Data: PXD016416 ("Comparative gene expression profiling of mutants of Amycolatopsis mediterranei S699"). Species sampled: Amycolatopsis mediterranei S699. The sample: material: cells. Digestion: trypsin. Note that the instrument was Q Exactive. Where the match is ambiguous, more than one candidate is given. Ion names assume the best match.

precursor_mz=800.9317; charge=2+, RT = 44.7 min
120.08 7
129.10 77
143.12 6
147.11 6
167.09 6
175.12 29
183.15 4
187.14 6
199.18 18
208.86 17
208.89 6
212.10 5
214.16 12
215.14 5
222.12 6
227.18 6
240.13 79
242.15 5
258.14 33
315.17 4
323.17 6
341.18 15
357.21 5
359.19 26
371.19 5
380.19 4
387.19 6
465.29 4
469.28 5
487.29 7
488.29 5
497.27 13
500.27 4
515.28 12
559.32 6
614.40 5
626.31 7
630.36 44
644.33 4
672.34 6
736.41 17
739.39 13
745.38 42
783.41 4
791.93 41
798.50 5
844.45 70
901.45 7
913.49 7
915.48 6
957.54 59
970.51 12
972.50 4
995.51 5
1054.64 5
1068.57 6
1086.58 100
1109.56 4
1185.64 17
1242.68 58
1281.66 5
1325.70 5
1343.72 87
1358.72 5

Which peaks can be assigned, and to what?
y1+ +R = 175.12, y4+ +LAE = 488.29, y5+ +A = 559.32, y6+ +A = 630.36, y7+ +D = 745.38, y8+ +V = 844.45, y9+ +I = 957.54, y10+ +E = 1086.58, y11+ +V = 1185.64, y12+ +G = 1242.68, y13+ +T = 1343.72, y14++ +K = 736.41, b2+ +EK = 258.14, b3+ +T = 359.19, b5+ +GV = 515.28, b6+ +E = 644.33, y10-H2O+ = 1068.57, y13-H2O+ = 1325.70, b2-H2O+ = 240.13, b3-H2O+ = 341.18, b5-H2O+ = 497.27, b6-H2O+ = 626.31, b7-H2O+ = 739.39, a5+ = 487.29, precursor-H2O++ = 791.93, internal-DAAL = 371.19, internal-TGVE = 387.19

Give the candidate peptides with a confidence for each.
EKTGVEIVDAALAER
Match confidence: 99%

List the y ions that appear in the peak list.
y1, y4, y5, y6, y7, y8, y9, y10, y11, y12, y13 and y14.